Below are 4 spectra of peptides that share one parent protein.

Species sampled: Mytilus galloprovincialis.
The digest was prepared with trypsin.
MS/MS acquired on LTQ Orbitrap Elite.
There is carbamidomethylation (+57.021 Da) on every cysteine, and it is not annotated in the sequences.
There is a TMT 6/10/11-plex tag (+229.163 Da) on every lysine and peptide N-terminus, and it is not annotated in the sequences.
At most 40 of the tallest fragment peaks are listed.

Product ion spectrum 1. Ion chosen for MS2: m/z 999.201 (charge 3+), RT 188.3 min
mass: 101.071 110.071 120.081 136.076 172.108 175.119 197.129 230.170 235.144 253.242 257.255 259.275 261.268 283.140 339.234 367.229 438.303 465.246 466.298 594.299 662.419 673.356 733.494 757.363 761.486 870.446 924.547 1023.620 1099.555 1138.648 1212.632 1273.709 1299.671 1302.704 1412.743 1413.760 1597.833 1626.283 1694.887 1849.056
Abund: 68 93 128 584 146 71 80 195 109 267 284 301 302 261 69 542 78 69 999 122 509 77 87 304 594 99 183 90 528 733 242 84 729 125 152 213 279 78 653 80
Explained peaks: y1 = 175.119, y5 = 594.299, y6 = 757.363, y7 = 870.446, y9 = 1099.555, y10 = 1212.632, y11 = 1299.671, y12 = 1412.743, y14 = 1597.833, y15 = 1694.887, b1 = 367.229, b2 = 466.298, b4 = 662.419, b5 = 761.486, b6 = 924.547, b7 = 1023.620, b8 = 1138.648, a1 = 339.234, a2 = 438.303, a5 = 733.494, internal VP = 197.129, internal PGQ = 283.140, internal PVVYVD = 673.356, imm Q = 101.071, imm H = 110.071, imm F = 120.081, imm Y = 136.076, intact tag = 230.170
Proposed sequence: HVPVVYVDYPGQLSLTQIYGTFNR - 0.99

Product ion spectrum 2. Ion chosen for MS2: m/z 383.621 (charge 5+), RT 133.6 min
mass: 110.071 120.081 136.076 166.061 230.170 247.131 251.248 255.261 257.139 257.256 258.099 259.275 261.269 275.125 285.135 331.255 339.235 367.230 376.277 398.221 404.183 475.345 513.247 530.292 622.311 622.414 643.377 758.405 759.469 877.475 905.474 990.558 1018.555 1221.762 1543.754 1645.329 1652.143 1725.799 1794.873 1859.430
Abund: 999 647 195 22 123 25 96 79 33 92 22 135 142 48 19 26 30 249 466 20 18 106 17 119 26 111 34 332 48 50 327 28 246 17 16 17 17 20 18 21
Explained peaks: y1 = 376.277, y2 = 475.345, y3 = 622.414, y4 = 759.469, b1 = 367.230, b2 = 530.292, b3 = 643.377, b4 = 758.405, b5 = 905.474, b6 = 1018.555, a1 = 339.235, a5 = 877.475, a6 = 990.558, internal HH-CO = 247.131, internal HF-CO = 257.139, internal HH = 275.125, internal HF = 285.135, internal FIH = 398.221, internal DFIH = 513.247, imm H = 110.071, imm F = 120.081, imm Y = 136.076, intact tag = 230.170
Proposed sequence: HYLDFIHHFVK - 0.99

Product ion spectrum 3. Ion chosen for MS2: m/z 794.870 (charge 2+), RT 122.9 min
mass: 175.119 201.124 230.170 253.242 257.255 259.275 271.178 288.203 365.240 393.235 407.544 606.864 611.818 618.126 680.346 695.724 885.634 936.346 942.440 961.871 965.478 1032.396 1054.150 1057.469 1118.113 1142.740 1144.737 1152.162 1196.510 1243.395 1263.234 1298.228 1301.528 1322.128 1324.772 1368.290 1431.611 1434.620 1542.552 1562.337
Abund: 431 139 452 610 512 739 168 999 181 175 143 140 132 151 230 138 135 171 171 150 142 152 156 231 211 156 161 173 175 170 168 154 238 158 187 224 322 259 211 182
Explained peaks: y1 = 175.119, y2 = 288.203, y10 = 1196.510, b1 = 393.235, b4 = 680.346, b6 = 942.440, b7 = 1057.469, b9 = 1301.528, y2-NH3 = 271.178, a1 = 365.240, intact tag = 230.170
Proposed sequence: YTADDFDEDLR - 0.99

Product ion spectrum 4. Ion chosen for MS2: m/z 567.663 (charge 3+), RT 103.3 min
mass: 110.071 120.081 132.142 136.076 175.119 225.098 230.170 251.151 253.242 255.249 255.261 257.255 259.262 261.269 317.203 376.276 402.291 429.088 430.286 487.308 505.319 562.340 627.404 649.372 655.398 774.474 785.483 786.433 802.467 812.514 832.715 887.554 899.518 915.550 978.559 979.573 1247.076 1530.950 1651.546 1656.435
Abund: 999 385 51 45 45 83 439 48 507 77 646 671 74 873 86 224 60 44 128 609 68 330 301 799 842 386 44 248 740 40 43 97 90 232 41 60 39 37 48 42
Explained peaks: y1 = 376.276, y2 = 505.319, y3 = 562.340, y4 = 649.372, y5 = 786.433, y6 = 899.518, b1 = 317.203, b2 = 430.286, b3 = 487.308, b5 = 655.398, b6 = 802.467, b7 = 915.550, a2 = 402.291, a5 = 627.404, a6 = 774.474, a7 = 887.554, internal HS = 225.098, internal LH = 251.151, imm H = 110.071, imm F = 120.081, intact tag = 230.170
Proposed sequence: SLGPAFLHSGEK - 0.99

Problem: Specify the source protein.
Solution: Dynein heavy chain 1, cytosolic (MGAL_10B028898, A0A8B6BRE7).